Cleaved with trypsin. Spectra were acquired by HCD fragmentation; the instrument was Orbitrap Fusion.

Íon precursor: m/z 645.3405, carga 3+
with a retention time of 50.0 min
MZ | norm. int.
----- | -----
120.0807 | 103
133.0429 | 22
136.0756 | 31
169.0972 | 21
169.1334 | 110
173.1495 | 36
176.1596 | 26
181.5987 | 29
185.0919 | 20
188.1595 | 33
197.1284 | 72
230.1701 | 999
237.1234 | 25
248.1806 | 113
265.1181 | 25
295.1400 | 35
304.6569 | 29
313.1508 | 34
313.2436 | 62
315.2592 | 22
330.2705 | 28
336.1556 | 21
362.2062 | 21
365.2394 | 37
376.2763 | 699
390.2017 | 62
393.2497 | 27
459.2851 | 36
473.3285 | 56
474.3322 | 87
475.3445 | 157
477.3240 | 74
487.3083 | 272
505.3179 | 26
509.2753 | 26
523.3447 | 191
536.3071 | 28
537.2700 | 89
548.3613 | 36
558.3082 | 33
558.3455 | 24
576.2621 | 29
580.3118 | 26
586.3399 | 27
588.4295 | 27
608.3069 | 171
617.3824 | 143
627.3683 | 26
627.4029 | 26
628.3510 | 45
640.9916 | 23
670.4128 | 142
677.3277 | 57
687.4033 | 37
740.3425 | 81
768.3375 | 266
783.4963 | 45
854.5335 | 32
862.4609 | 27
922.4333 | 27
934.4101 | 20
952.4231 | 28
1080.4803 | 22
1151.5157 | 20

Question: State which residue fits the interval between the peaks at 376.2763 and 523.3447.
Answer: The match is phenylalanine (F): gap 147.0684, residue mass 147.0684.

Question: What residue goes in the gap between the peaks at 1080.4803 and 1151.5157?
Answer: Spacing 71.0354 -> alanine (A), residue mass 71.0371.

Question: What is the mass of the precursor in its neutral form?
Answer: Using (m/z − 1.00728) × 3, the mass is 1933.000 Da.

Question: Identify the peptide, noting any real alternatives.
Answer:
1. (+229.16)-C(+57.02)FAC(+57.02)PSQALFFK(+229.16) | almost certain, 99%

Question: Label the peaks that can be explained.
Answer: 120.0807 (Imm-F), 133.0429 (Imm-C(cam)), 230.1701 (whole tag), 295.1400 (internal PSQ-H2O), 313.1508 (internal PSQ), 362.2062 (a1), 376.2763 (y1), 390.2017 (b1), 509.2753 (a2), 523.3447 (y2), 537.2700 (b2), 580.3118 (a3), 608.3069 (b3), 670.4128 (y3), 740.3425 (a4), 768.3375 (b4), 783.4963 (y4), 854.5335 (y5), 934.4101 (b6-H2O), 952.4231 (b6), 1080.4803 (b7), 1151.5157 (b8)

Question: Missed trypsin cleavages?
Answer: No missed sites.